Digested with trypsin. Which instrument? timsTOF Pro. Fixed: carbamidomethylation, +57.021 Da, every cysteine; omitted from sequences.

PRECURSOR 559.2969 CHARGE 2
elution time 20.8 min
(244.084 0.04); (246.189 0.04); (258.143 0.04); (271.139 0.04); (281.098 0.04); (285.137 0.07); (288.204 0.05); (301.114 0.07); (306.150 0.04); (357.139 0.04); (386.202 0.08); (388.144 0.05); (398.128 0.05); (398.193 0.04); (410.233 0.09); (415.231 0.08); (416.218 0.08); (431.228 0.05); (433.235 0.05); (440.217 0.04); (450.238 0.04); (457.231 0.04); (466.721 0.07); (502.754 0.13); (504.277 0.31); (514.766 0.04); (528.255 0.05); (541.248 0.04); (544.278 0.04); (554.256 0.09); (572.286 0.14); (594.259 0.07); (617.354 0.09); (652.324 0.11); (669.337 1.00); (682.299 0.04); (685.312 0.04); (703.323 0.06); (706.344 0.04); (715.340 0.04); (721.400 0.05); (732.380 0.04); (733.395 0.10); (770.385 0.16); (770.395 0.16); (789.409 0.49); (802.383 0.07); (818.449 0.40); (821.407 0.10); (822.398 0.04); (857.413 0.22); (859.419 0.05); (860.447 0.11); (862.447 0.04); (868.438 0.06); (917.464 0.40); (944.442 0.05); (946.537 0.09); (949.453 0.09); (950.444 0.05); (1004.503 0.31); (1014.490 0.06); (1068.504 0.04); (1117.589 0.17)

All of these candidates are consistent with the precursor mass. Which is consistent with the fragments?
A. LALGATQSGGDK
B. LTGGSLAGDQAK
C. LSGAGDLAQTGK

C, peptide LSGAGDLAQTGK. Ion matches (b and y): 2 for A, 4 for B and 11 for C.

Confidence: 0.99
Peak annotations: 433.235 (y4) | 504.277 (y5) | 617.354 (y6) | 732.380 (y7) | 789.409 (y8) | 860.447 (y9) | 917.464 (y10) | 1004.503 (y11) | 502.754 (y11(2+)) | 258.143 (b3) | 386.202 (b5) | 415.231 (y4-H2O) | 416.218 (y4-NH3) | 450.238 (y10-H2O(2+)) | 301.114 (int GAGD)